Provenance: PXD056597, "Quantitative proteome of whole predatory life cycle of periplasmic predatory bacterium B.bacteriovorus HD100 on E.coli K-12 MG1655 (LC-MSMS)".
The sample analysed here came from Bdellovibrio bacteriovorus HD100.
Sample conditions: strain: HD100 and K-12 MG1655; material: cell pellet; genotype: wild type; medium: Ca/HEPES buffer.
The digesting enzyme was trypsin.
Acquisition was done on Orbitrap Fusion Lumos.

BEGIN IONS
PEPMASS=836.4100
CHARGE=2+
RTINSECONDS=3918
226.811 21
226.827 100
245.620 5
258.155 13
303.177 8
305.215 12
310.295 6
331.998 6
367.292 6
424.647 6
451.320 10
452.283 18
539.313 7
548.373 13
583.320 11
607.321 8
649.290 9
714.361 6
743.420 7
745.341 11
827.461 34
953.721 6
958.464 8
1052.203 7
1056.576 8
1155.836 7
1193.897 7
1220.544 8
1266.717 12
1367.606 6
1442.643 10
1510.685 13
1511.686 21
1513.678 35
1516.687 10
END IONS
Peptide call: (+304.21)-FMMGPSVGEEQR (prob. 90%)
Chemical formula: C65[13C]7H115N17[15N]2O22S2
Mass error: -1.6 ppm
Source protein: Uncharacterized protein (Bd0739, Q6MPV1)
Residues: 133-144
Ions assigned: {"y2": 303.177, "cleaved tag": 305.215, "b1": 452.283, "b2": 583.320, "b3": 714.361, "y9": 958.464, "y11": 1220.544}